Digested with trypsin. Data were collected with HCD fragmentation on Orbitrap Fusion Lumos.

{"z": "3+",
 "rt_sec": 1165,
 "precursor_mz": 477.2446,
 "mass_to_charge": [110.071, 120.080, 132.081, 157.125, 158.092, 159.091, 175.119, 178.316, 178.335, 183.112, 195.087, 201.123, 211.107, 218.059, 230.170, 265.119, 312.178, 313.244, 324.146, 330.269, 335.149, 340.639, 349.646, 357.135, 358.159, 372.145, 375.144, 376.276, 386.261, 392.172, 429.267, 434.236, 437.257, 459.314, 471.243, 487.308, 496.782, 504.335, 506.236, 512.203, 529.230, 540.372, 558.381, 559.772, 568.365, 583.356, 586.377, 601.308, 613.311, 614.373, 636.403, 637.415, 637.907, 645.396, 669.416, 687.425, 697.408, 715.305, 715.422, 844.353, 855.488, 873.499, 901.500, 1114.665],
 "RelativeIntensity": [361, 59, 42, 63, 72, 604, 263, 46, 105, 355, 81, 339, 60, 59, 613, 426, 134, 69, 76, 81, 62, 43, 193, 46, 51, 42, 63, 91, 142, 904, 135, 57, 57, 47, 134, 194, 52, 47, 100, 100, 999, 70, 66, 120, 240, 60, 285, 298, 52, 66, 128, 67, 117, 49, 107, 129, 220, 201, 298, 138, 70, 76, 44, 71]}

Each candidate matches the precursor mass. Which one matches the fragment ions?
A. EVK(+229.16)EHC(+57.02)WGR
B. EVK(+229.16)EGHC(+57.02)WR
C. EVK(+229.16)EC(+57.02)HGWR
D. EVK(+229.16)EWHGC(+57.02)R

Option D. Count of matched b and y ions: 7 for A, 7 for B, 7 for C and 12 for D.

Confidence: 99%
Peaks accounted for: y4+ (529.23); y3+ (392.17); tag ion (230.17); immonium W (159.09); y4++ (265.12); immonium H (110.07); a2+ (201.12); b4+ (715.42); y7++ (601.31); b3+ (586.38); y1+ (175.12); b3-H2O+ (568.37); b4-H2O+ (697.41); y5+ (715.31); int(K(+229.16)E) (487.31); y5-NH3++ (349.65); y6+ (844.35); prec-H2O+++ (471.24); a4+ (687.43); y4-NH3+ (512.20); int(HG) (195.09); int(WH) (324.15); a5+ (873.50); y1-NH3+ (158.09); a3+ (558.38); y3-NH3+ (375.14); y2+ (335.15); b2-H2O+ (211.11); int(GC(+57.02)) (218.06); y5++ (358.16); int(K(+229.16)E-CO) (459.31); b5+ (901.50)